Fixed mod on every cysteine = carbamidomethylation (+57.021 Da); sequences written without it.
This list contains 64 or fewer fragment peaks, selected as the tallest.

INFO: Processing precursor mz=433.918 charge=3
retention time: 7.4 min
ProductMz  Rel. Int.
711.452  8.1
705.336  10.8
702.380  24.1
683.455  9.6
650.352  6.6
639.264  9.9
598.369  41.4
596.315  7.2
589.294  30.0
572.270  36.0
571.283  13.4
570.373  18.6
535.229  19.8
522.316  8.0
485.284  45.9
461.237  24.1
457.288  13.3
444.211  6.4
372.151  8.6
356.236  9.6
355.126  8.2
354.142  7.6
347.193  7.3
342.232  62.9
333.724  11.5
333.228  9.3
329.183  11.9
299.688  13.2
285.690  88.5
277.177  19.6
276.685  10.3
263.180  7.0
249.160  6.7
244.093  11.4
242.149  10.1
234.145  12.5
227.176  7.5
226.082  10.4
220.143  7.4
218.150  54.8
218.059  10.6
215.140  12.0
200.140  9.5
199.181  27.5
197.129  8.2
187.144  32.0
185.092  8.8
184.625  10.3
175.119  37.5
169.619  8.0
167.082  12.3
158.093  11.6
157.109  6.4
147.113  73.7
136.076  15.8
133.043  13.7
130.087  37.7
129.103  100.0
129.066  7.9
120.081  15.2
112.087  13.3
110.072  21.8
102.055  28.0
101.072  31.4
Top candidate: RKAELLQNEAK (almost certain)
Modified residues: none
Chemical formula: C55H98N18O18
Monoisotopic mass: 1298.7306 Da
Share of listed intensity explained: 53%
Protein match: Laminin subunit beta-1 (Lamb1, P02469)
Order not fixed by the main ion series: R1-E4
Peak assignments: {"Q immonium": 101.072, "E immonium": 102.055, "R-17 immonium": 112.087, "y1-18": 129.103, "y1-17": 130.087, "y1": 147.113, "b3-18(2+)": 169.619, "y2-18": 200.140, "y2": 218.150, "b5(2+)": 299.688, "y3-18": 329.183, "y3": 347.193, "internal QNE-18": 354.142, "internal QNE": 372.151, "y4-17": 444.211, "a4": 457.288, "y4": 461.237, "b4": 485.284, "a5": 570.373, "y5-18": 571.283, "y5-17": 572.270, "y5": 589.294, "b5": 598.369, "a6": 683.455, "y6": 702.380, "b6": 711.452}

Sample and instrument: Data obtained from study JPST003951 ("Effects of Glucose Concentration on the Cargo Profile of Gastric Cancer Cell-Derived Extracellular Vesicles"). Species: Mus musculus. EVs isolated from conditioned media of GAN-KP cells; proteins analysed by LC-MS/MS on a Q Exactive and searched against SwissProt Mus musculus. The sample: strain: GAN-KP gastric cancer cells; material: extracellular vesicles from conditioned medium. The protease used was trypsin. The mass spectrometer was Q Exactive.